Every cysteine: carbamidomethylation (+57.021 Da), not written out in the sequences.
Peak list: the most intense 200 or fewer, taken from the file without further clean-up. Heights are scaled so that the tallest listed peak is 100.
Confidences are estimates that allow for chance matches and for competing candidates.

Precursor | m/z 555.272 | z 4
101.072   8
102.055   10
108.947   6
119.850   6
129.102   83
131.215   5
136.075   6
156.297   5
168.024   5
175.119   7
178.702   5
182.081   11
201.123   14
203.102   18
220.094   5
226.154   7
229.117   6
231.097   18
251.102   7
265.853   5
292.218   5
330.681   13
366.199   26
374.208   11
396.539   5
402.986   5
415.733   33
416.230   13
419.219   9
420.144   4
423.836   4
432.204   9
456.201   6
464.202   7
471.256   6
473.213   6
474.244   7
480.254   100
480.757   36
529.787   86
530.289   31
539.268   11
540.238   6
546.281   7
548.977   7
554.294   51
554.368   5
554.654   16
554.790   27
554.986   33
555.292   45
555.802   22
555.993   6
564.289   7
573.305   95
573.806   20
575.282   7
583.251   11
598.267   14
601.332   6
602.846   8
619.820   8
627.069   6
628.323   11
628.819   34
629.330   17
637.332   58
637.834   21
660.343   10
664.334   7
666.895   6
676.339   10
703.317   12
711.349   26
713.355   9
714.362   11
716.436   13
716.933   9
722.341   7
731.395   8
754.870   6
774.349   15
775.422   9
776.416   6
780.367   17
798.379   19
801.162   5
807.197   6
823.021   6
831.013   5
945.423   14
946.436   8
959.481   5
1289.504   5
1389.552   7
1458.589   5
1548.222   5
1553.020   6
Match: KPPCDLSM[+15.9949]QSVEVAGSGGARR
Probability correct: 99%
PTMs: oxidation on M8
Protein match: Long-chain-fatty-acid--CoA ligase 1 (ACSL1, P33121)
Protein positions: 52-72
Labelled peaks: 480.254 (y10++) | 573.305 (y12++) | 529.787 (y11++) | 637.332 (y13++) | 480.757 (y10++ isotope) | 628.819 (y13-NH3++) | 415.733 (y9++) | 530.289 (y11++ isotope) | 366.199 (y8++) | 711.349 (b6+) | 637.834 (y13++ isotope) | 573.806 (y12++ isotope) | 798.379 (b7+) | 780.367 (b7-H2O+) | 598.267 (b5+) | 201.123 (int(LS)) | 945.423 (b8+) | 330.681 (y7++) | 416.230 (y9++ isotope) | 714.362 (y8-NH3+) | 583.251 (int(PPCDL)) | 628.323 (y13-H2O++) | 660.343 (y7+) | 102.055 (imm E) | 101.072 (imm Q) | 731.395 (y8+) | 564.289 (y12-H2O++) | 464.202 (b8-H2O++) | 474.244 (y14+++) | 175.119 (y1+) | 226.154 (b2+) | 473.213 (b8++) | 229.117 (int(DL)) | 471.256 (y10-H2O++)

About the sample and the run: The biological material was derived from Homo sapiens. Acquired with HCD fragmentation.